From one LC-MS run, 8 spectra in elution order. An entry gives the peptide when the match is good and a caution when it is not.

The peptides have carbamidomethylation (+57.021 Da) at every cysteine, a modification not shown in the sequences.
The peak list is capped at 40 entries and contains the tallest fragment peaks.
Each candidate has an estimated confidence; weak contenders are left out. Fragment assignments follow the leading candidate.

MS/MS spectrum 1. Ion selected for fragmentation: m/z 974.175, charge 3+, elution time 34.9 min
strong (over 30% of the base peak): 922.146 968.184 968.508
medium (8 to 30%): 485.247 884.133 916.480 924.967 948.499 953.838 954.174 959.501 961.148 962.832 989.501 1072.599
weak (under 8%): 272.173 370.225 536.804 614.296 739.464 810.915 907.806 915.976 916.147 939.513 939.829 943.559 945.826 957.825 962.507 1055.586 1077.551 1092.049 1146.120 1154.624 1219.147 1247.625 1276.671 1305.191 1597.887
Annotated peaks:
| m/z | ion |
|---|---|
| 272.173 | y2 |
| 370.225 | b3 |
| 485.247 | b4 |
| 536.804 | y9²⁺ |
| 614.296 | b5 |
| 739.464 | y6 |
| 810.915 | b15²⁺ |
| 915.976 | b17-H2O²⁺ |
| 924.967 | b17²⁺ |
| 943.559 | y8 |
| 968.184 | p-H2O³⁺ |
| 968.508 | p-NH3³⁺ |
| 989.501 | b18²⁺ |
| 1055.586 | y9-NH3 |
| 1072.599 | y9 |
| 1077.551 | b10-NH3 |
Call: NVRDEAGRPVQTPAEIDEGFPLTRPR - 0.90
Backbone bonds with an ion: 8 of 25; Observed mass: 2919.503 Da

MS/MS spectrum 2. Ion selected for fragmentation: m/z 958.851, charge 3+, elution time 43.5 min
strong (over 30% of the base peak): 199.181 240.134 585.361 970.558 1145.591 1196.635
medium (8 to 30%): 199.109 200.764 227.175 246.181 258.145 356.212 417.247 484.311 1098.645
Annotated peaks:
| m/z | ion |
|---|---|
| 199.109 | int. TP |
| 199.181 | a2 |
| 227.175 | b2 |
| 240.134 | int. EK-H2O |
| 246.181 | y2 |
| 258.145 | int. EK |
| 356.212 | b3 |
| 417.247 | y4 |
| 484.311 | b4 |
| 585.361 | b5 |
| 970.558 | y9 |
| 1098.645 | y10 |
| 1145.591 | y21²⁺ |
Call: IIEKTPEIDSYSTEGLKPTLLEGNVK - 0.90
Backbone bonds with an ion: 8 of 25; Observed mass: 2873.531 Da

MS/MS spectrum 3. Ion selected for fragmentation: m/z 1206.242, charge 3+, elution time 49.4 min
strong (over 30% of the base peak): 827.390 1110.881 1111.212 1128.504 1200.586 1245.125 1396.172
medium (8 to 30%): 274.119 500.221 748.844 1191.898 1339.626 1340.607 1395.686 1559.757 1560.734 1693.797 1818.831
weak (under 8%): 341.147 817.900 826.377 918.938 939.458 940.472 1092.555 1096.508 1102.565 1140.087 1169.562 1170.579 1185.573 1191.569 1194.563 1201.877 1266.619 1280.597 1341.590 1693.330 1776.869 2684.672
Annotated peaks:
| m/z | ion |
|---|---|
| 341.147 | b7-NH3²⁺ |
| 500.221 | b5 |
| 748.844 | y12²⁺ |
| 817.900 | b16²⁺ |
| 826.377 | b8 |
| 827.390 | y7 |
| 939.458 | b9 |
| 1110.881 | y29³⁺ |
| 1111.212 | y29³⁺ M+1 |
| 1128.504 | y9 |
| 1169.562 | y20²⁺ |
| 1200.586 | p-NH3³⁺ |
| 1245.125 | b23²⁺ |
| 1339.626 | y23²⁺ |
| 1395.686 | b25²⁺ |
| 1396.172 | y24²⁺ |
| 1818.831 | y15-NH3 |
Call: GNDGRPTQLPNEVNAAFPLERPDWDYTTTEGR - 0.90
Backbone bonds with an ion: 9 of 31; Observed mass: 3615.704 Da

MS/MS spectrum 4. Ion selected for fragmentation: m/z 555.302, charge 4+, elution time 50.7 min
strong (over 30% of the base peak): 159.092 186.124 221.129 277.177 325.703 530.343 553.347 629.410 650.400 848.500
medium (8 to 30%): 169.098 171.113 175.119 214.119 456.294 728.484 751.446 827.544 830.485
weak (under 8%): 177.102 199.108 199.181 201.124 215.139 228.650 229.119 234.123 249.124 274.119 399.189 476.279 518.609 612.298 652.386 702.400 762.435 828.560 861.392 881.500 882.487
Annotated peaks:
| m/z | ion |
|---|---|
| 175.119 | y1 |
| 228.650 | y4²⁺ |
| 277.177 | y5²⁺ |
| 325.703 | y6²⁺ |
| 456.294 | y4 |
| 553.347 | y5 |
| 650.400 | y6 |
| 751.446 | y7 |
Call: VLGAQKELMSPPDTTPPAPLR - 0.90
Backbone bonds with an ion: 5 of 20; Observed mass: 2217.179 Da

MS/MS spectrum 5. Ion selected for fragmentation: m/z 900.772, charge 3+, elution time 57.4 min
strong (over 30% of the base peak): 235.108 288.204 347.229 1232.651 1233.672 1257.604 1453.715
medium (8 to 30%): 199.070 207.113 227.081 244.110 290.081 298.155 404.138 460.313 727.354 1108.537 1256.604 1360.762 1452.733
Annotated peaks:
| m/z | ion |
|---|---|
| 244.110 | b2 |
| 347.229 | y3 |
| 404.138 | b3 |
| 460.313 | y4 |
| 1232.651 | y11 |
| 1257.604 | y22²⁺ |
| 1360.762 | y12 |
Call: WGCETTGQAYWKPSSSWDLISLK - 0.90
Backbone bonds with an ion: 7 of 22; Observed mass: 2699.294 Da

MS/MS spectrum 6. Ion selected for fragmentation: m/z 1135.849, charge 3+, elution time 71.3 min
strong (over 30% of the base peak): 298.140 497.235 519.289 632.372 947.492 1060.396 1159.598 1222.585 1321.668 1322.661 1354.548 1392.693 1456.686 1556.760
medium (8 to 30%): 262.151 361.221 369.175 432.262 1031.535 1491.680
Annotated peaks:
| m/z | ion |
|---|---|
| 262.151 | y2 |
| 298.140 | int. PEA |
| 361.221 | y3 |
| 369.175 | int. PEAA |
| 432.262 | y4 |
| 497.235 | int. PEAAQ |
| 519.289 | y5 |
| 632.372 | y6 |
| 947.492 | y8 |
| 1060.396 | b11 |
| 1222.585 | y10 |
| 1354.548 | b13 |
| 1392.693 | y12-CH4SO |
| 1456.686 | y12 |
Call: LCGGDDDAAGQFFPEAAQVAYQM[Oxidation]WELSAVSR - 0.90
Backbone bonds with an ion: 10 of 30; Observed mass: 3404.525 Da

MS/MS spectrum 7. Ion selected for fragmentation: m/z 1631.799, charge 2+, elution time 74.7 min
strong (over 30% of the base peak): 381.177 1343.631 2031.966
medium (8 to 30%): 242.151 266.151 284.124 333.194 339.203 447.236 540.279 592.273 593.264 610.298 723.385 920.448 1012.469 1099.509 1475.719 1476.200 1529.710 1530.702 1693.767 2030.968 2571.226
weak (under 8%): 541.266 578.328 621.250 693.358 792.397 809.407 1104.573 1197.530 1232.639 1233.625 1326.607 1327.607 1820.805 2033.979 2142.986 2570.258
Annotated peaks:
| m/z | ion |
|---|---|
| 242.151 | b3 |
| 266.151 | int. APP |
| 284.124 | int. PAD |
| 333.194 | y2 |
| 339.203 | int. LQP |
| 381.177 | int. PPAD |
| 447.236 | y3 |
| 540.279 | int. PNSLQ |
| 578.328 | b7 |
| 592.273 | int. PPADPN |
| 610.298 | y4 |
| 621.250 | int. PFSSSD |
| 693.358 | b8 |
| 723.385 | y5 |
| 1012.469 | y8 |
| 1099.509 | y9 |
| 1104.573 | b12 |
| 1232.639 | b13 |
| 1326.607 | y11-NH3 |
| 1327.607 | y11-NH3 M+1 |
| 1343.631 | y11 |
| 1475.719 | y25²⁺ |
| 1529.710 | y12 |
| 1530.702 | y12 M+1 |
| 2030.968 | y16 |
| 2031.966 | y16 M+1 |
| 2570.258 | y21 |
Call: AIGAPPADPNSLQPLQYWPFSSSDLYNWK - 0.99
Backbone bonds with an ion: 14 of 28; Observed mass: 3261.583 Da

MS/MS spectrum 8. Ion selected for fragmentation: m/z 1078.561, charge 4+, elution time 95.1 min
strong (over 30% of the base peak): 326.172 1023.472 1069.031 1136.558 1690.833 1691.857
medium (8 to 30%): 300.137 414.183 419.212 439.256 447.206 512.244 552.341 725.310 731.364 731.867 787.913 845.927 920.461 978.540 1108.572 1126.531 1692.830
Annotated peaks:
| m/z | ion |
|---|---|
| 300.137 | int. PAM |
| 326.172 | int. PLD |
| 414.183 | int. NPAM |
| 439.256 | int. LPLD |
| 447.206 | int. PAMF |
| 512.244 | b9²⁺ |
| 552.341 | int. PLDLL |
| 725.310 | b6 |
| 731.364 | b13²⁺ |
| 787.913 | b14²⁺ |
| 845.927 | y15²⁺ |
| 978.540 | y8 |
| 1023.472 | b9 |
| 1069.031 | y19²⁺ |
| 1136.558 | b10 |
| 1690.833 | y15 |
Call: HLTDEELNALPLDLLLFLNPAMFPGQQACAHFFSLISK - 0.60
Observed mass: 4310.215 Da

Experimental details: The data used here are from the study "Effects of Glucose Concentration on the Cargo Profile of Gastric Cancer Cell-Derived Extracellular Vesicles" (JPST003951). The sample derives from Mus musculus. Sample details: strain: GAN-KP gastric cancer cells; material: extracellular vesicles from conditioned medium. For digestion, trypsin was used. Mass spectrometer used: Q Exactive.